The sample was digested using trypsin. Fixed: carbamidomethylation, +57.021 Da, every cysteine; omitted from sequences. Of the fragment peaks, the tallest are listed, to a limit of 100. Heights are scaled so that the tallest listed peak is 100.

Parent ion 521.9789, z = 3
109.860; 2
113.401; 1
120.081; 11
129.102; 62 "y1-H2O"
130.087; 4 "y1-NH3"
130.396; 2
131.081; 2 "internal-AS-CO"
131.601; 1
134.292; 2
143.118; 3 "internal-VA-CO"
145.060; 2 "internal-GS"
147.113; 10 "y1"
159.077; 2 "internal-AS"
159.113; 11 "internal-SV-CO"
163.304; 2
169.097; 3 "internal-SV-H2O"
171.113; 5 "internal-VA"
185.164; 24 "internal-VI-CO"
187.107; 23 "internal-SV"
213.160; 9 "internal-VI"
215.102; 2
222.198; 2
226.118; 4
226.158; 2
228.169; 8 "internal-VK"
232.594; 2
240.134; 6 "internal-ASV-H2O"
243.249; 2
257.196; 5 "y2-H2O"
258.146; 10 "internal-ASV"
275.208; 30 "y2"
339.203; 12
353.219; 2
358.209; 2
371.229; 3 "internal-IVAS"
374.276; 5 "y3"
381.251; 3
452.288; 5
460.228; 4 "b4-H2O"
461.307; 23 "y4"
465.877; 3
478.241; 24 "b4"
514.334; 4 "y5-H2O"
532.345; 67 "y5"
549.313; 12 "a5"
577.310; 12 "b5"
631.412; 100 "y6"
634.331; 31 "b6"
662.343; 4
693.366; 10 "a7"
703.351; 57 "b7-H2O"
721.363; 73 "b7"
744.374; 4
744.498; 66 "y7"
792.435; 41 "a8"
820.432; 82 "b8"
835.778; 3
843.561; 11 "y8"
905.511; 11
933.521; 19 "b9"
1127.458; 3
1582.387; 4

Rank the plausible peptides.
RYASVGSVIVASVKK [99%]

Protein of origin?
Large ribosomal subunit protein uL14 (rplN, P56039, Helicobacter pylori), residues 31 to 45.